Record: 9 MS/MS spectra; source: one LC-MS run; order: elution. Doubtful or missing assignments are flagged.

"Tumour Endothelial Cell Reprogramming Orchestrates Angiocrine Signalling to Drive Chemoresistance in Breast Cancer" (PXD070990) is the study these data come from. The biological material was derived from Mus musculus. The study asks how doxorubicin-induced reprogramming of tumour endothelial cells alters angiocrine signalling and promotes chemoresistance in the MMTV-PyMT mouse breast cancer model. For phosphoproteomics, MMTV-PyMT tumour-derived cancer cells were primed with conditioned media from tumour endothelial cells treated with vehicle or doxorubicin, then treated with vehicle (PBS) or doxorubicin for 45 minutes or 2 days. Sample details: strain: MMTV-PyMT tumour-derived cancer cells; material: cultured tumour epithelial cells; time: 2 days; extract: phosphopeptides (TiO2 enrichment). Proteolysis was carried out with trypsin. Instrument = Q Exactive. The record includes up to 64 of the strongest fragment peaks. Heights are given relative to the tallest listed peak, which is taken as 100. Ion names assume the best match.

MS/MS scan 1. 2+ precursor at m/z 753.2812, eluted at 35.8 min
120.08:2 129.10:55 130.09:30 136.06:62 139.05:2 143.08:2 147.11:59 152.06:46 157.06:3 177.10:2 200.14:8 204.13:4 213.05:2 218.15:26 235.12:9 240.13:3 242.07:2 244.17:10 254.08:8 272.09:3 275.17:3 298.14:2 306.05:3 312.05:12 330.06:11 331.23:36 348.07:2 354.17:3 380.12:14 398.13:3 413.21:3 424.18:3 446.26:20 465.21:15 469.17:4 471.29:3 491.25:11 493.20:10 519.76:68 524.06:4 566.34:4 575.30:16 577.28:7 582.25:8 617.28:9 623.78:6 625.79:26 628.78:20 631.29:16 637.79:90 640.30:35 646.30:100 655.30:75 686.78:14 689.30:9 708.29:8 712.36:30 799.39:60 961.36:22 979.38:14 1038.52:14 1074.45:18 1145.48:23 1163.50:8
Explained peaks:
ion	m/z
y_1 +K	147.11
y_2 +A	218.15
y_3 +L	331.23
y_4 +D	446.26
y_5 +E	575.30
y_6 +H	712.36
y_7 +S	799.39
y_1-18	129.10
y_1-17	130.09
y_2-18	200.14
y_9-98^2	491.25
y_10-98	1038.52
y_10-98^2	519.76
y_11-98^2	577.28
b_2-98	157.06
b_3-98	272.09
int(SHED)	469.17
Possible identities:
  S[Phospho]SDGS[Phospho]LSHEDLAK, probability 55%
  SS[Phospho]DGS[Phospho]LSHEDLAK, probability 45%
Protein: Liprin-alpha 1 (Ppfia1, B8QI33)
Measured neutral mass: 1504.548 Da

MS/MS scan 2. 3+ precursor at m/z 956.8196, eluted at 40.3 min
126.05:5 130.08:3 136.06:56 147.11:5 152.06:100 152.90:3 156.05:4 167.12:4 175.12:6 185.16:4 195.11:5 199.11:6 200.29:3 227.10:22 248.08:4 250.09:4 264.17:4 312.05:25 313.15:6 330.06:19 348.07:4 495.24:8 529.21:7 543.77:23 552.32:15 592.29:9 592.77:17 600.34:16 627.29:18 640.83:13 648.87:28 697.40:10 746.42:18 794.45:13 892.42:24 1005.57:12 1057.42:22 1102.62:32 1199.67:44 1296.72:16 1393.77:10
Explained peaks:
ion	m/z
y_1 +K	147.11
y_9	1005.57
y_10 +P	1102.62
y_11 +P	1199.67
y_11^2	600.34
y_12 +P	1296.72
y_12^2	648.87
y_13 +P	1393.77
y_13^2	697.40
y_15^2 +PP	794.45
b_10^2	592.77
y_1-17	130.08
b_8-98	892.42
b_9-98^2	495.24
b_10-98^2	543.77
b_11-98^2	592.29
b_12-98^2	640.83
a_2	185.16
int(PP-28)	167.12
int(PP)	195.11
int(PT)	199.11
Possible identities:
  VISHDRDS[Phospho]PPPPPPPPPPPQPQPTLK, probability 75%
  VIS[Phospho]HDRDSPPPPPPPPPPPQPQPTLK, probability 15%
Protein: Protein virilizer homolog (Virma, A2AIV2)
Measured neutral mass: 2867.437 Da

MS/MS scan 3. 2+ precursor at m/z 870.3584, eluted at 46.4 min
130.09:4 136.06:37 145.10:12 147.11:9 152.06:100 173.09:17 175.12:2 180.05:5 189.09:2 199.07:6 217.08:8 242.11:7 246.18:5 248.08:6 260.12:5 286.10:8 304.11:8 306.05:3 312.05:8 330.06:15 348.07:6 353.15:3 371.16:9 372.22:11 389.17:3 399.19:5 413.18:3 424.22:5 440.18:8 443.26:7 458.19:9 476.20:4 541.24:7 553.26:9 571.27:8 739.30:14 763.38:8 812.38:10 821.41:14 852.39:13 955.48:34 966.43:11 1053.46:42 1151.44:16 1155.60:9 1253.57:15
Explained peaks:
ion	m/z
y_1 +K	147.11
y_2 +V	246.18
y_3 +S[Phospho]	413.18
y_5 +AG	541.24
y_10	1151.44
b_2 +TA	173.09
b_3 +S	260.12
b_4 +E	389.17
b_5 +S	476.20
y_1-17	130.09
y_4-98	372.22
y_5-98	443.26
y_7-98	739.30
y_8-98	852.39
y_9-98	966.43
y_10-98	1053.46
y_12-98	1253.57
b_3-18	242.11
b_4-18	371.16
b_5-18	458.19
b_6-18	571.27
a_2	145.10
int(SE-28)	189.09
int(SE-18)	199.07
int(SE)	217.08
int(SES-18)	286.10
int(SES)	304.11
Possible identities:
  TASESISNLS[Phospho]EAGS[Phospho]VK, probability 99%
Mods: phosphorylation on S10 and phosphorylation on S14
Protein: CAP-Gly domain-containing linker protein 1 (Clip1, Q922J3)
Measured neutral mass: 1738.702 Da

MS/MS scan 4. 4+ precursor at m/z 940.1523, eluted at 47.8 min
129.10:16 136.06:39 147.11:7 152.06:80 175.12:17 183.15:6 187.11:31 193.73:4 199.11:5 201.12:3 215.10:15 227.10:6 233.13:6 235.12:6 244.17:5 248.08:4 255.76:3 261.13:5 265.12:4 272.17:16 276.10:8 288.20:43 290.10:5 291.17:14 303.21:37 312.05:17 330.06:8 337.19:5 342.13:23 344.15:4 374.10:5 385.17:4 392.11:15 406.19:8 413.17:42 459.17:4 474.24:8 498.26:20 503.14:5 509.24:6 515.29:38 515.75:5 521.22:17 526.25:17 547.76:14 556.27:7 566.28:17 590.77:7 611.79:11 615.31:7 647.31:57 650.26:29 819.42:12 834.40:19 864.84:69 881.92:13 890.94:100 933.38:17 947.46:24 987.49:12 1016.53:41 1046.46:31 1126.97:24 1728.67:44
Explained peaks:
ion	m/z
y_1 +R	175.12
y_2 +K	303.21
y_4 +PD	515.29
b_2 +M[Oxidation]L	261.13
b_5 +PHA	566.28
b_8 +PGV	819.42
b_9 +Q	947.46
b_9^2	474.24
b_10^2 +M[Oxidation]	547.76
b_11^2 +Q	611.79
b_12^2 +A	647.31
y_15-98	1728.67
y_15-98^2	864.84
a_2	233.13
int(PED)	342.13
int(PEDA)	413.17
int(PEDAI)	526.25
Possible identities:
  M[Oxidation]LPHAPGVQM[Oxidation]QAIPEDAIPEES[Phospho]GDEDEEDPDKR, probability 90%
Mods: oxidation on M1, oxidation on M10 and phosphorylation on S22
Protein: Histone deacetylase 1 (Hdac1, O09106)
Measured neutral mass: 3756.580 Da

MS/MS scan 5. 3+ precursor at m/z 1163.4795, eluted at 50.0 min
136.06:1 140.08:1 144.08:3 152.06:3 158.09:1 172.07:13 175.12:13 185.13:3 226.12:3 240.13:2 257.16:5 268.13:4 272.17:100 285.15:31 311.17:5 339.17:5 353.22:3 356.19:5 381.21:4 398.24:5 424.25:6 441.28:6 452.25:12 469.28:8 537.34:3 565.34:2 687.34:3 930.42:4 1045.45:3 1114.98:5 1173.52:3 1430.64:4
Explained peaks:
ion	m/z
y_1 +R	175.12
y_2 +P	272.17
y_6	687.34
y_8 +NE	930.42
y_9 +D	1045.45
y_10 +Q	1173.52
y_12 +EK	1430.64
b_2 +NG	172.07
b_3 +I	285.15
b_4 +L	398.24
b_5 +A	469.28
y_1-17	158.09
b_3-17	268.13
b_4-17	381.21
b_5-17	452.25
b_6-17	565.34
a_2	144.08
a_3	257.16
a_5	441.28
int(LA)	185.13
Possible identities:
  NGILAIEGTGSDVDDDM[Oxidation]S[Phospho]GDEKQDNESNVDPR, probability 40%
  NGILAIEGTGS[Phospho]DVDDDM[Oxidation]SGDEKQDNESNVDPR, probability 35%
  NGILAIEGT[Phospho]GSDVDDDM[Oxidation]SGDEKQDNESNVDPR, probability 15%
Protein: Ubiquitin carboxyl-terminal hydrolase 9X (Usp9x, P70398)
Measured neutral mass: 3487.417 Da

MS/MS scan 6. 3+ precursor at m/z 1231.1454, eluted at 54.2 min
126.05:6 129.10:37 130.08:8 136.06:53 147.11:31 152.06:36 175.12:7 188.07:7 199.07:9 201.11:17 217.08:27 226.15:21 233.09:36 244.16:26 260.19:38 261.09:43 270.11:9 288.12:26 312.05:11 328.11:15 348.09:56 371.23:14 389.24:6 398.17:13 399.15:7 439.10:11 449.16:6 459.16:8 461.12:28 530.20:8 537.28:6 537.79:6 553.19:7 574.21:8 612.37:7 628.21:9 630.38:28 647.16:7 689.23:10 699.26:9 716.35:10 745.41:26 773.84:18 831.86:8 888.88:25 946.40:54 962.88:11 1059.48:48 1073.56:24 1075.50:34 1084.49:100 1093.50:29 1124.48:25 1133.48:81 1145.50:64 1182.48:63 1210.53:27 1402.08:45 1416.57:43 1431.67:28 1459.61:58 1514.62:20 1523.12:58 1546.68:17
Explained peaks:
ion	m/z
y_1 +K	147.11
y_2 +L	260.19
y_3 +E	389.24
y_5 +QL	630.38
y_6 +D	745.41
y_9 +RGD	1073.56
y_9^2	537.28
y_12 +NED	1431.67
y_12^2	716.35
y_13 +D	1546.68
y_13^2	773.84
y_15^2 +DD	888.88
y_16^2 +D	946.40
y_18^2 +LL	1059.48
y_20^2 +GD	1145.50
b_2 +ME	261.09
y_1-18	129.10
y_1-17	130.08
y_3-18	371.23
y_5-18	612.37
y_25-98^2	1402.08
y_26-98^2	1459.61
b_4-18	459.16
b_5-18	530.20
a_2	233.09
int(SEA-18)	270.11
int(SEA)	288.12
int(DDDD)	461.12
Possible identities:
  MESEAGADDS[Phospho]AEEGDLLDDDDNEDRGDDQLELK, probability 90%
Mods: phosphorylation on S10
Protein: Heterogeneous nuclear ribonucleoproteins C1/C2 (Hnrnpc, Q9Z204)
Measured neutral mass: 3690.414 Da

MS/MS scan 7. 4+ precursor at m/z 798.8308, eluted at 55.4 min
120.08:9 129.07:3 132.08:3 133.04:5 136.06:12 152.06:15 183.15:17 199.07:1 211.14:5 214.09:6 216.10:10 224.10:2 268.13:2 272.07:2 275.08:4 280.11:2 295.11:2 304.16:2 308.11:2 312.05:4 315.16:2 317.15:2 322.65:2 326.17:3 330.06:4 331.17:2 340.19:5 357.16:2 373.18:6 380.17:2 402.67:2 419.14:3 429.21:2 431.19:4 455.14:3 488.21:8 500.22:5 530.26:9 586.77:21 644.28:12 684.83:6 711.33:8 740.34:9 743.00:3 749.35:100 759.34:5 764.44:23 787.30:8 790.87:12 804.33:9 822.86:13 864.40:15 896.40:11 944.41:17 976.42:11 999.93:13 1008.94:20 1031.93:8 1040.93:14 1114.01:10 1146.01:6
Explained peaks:
ion	m/z
y_2 +RE	304.16
b_2 +TN	216.10
b_3 +T	317.15
b_4 +N	431.19
b_5 +V	530.26
b_7 +NC[Carbamidomethyl]	804.33
y_3-98	373.18
y_4-98	488.21
y_6-98	759.34
y_6-98^2	380.17
y_10-98^2	586.77
y_11-98^2	644.28
y_13-98^2	749.35
y_14-98^2	822.86
y_15-98^2	896.40
y_16-98^2	976.42
y_17-98^2	1040.93
y_19-98^2	1146.01
b_2-17	199.07
b_7-17	787.30
int(PI-28)	183.15
int(PI)	211.14
int(NC[Carbamidomethyl])	275.08
int(C[Carbamidomethyl]F-28)	280.11
int(FM[Oxidation])	295.11
int(C[Carbamidomethyl]F)	308.11
int(TNV)	315.16
int(PLD)	326.17
int(PIE)	340.19
int(NTNV)	429.21
int(C[Carbamidomethyl]FM[Oxidation])	455.14
Imm-F	120.08
Imm-C(cam)	133.04
Possible identities:
  TNTNVNC[Carbamidomethyl]PIEC[Carbamidomethyl]FM[Oxidation]PLDVQADRDDS[Phospho]RE, probability 99%
Mods: carbamidomethylation on C7, carbamidomethylation on C11, oxidation on M13 and phosphorylation on S24
Protein: Fibronectin (Fn1, P11276)
Measured neutral mass: 3191.294 Da

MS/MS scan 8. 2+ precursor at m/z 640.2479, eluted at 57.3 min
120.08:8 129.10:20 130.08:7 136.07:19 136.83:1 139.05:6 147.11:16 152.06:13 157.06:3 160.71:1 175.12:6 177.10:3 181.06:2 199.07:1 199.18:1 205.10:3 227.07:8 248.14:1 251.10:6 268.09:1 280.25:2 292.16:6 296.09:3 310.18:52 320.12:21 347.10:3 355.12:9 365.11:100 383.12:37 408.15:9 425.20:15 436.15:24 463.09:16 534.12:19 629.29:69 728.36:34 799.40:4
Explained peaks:
ion	m/z
y_1 +K	147.11
y_2 +Y	310.18
y_3 +D	425.20
y_5 +GF	629.29
y_6 +V	728.36
y_7 +A	799.40
b_2 +[Gln->pyro-Glu]-QD	227.07
y_1-18	129.10
y_1-17	130.08
y_2-18	292.16
b_3-98	296.09
b_4-98	383.12
b_4-18	463.09
b_5-18	534.12
a_2	199.07
int(GF-28)	177.10
int(GF)	205.10
int(GFD)	320.12
Imm-F	120.08
Possible identities:
  [Gln->pyro-Glu]-QDS[Phospho]SAVGFDYK, probability 90%
  [Gln->pyro-Glu]-QDSS[Phospho]AVGFDYK, probability 10%
Mods: cyclisation to pyroglutamate on the N-terminus and phosphorylation on S3
Protein: Src substrate cortactin (Cttn, Q60598)
Measured neutral mass: 1278.481 Da

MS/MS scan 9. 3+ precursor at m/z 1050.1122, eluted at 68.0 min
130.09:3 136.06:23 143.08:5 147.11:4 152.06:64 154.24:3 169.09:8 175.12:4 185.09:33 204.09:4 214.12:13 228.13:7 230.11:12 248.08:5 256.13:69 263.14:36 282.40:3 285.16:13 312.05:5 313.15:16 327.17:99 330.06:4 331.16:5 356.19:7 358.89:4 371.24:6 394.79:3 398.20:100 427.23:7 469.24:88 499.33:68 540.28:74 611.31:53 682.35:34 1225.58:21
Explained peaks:
ion	m/z
y_1 +K	147.11
y_4 +PVR	499.33
y_10	1225.58
b_2 +[Acetyl]-AA	185.09
b_3 +A	256.13
b_4 +A	327.17
b_5 +A	398.20
b_6 +A	469.24
b_7 +A	540.28
b_8 +A	611.31
b_9 +A	682.35
y_1-17	130.09
a_3	228.13
int(AA)	143.08
int(AAA)	214.12
int(AAAA)	285.16
Possible identities:
  [Acetyl]-AAAAAAAAAAAAGDSDS[Phospho]WDADTFSM[Oxidation]EDPVRK, probability 45%
  [Acetyl]-AAAAAAAAAAAAGDS[Phospho]DSWDADTFSM[Oxidation]EDPVRK, probability 40%
Protein: Eukaryotic translation initiation factor 3 subunit J-B (Eif3j2, Q66JS6)
Measured neutral mass: 3147.315 Da